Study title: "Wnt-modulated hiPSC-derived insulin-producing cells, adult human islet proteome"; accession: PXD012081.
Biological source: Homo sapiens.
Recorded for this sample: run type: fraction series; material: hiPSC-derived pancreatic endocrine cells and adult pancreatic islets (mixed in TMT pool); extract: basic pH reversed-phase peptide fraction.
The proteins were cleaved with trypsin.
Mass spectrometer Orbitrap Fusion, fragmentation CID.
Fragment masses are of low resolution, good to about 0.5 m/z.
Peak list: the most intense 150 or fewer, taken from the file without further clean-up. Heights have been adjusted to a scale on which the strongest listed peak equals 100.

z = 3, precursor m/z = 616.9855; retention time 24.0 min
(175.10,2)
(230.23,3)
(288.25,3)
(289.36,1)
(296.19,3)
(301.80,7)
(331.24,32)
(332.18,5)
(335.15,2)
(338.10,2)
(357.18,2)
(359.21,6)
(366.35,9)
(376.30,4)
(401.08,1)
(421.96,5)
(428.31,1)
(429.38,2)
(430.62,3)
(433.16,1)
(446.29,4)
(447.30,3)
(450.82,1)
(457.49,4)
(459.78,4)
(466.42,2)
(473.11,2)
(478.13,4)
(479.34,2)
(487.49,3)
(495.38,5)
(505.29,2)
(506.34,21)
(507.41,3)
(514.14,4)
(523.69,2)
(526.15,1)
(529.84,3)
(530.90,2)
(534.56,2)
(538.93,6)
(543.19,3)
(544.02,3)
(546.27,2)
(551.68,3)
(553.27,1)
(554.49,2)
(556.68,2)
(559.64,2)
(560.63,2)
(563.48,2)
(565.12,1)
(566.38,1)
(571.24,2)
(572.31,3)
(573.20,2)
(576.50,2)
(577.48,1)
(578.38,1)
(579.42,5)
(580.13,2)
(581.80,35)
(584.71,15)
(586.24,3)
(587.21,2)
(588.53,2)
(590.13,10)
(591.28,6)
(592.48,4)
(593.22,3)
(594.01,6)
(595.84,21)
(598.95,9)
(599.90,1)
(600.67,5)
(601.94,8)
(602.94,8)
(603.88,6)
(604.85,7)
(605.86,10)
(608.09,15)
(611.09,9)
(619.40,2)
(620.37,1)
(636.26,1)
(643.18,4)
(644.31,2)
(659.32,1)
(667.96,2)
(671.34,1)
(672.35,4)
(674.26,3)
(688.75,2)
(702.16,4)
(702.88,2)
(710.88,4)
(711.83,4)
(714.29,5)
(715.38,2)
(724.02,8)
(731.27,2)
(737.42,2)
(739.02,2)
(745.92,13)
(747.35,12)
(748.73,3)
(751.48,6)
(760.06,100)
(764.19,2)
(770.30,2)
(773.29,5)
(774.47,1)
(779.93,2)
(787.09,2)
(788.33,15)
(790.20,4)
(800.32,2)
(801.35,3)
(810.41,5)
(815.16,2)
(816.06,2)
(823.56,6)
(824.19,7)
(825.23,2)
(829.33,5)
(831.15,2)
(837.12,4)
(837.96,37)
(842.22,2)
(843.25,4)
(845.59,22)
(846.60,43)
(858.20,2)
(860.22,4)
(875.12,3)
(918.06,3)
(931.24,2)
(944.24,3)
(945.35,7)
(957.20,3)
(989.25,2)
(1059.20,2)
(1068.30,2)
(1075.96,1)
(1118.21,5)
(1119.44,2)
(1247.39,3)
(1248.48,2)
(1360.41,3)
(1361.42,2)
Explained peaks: 446.29 = y4, 366.35 = y6++ +ER, 672.35 = y11++, 745.92 = y12++ +F, 359.21 = b1 +[+229.1629]-E, 506.34 = b2 +F, 619.40 = b3 +I, 747.35 = b4 +Q, 760.06 = b10++, 788.33 = b11++ +G, 837.96 = b12++ +V, 331.24 = y3 or a1, 611.09 = prec-H2O+++, 507.41 = b2 M+1
Ranked matches:
#1 [+229.1629]-EFIQQNEERDGVR	very strong
Mods: a TMT 6/10/11-plex tag on the N-terminus
Chemical formula: C75[13C]4H126N23[15N]O27
Precursor mass error: +1.0 ppm
Matched intensity: 32%
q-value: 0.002
Precursor neutral mass: 1847.935 Da
Specificity: one end was not made by the enzyme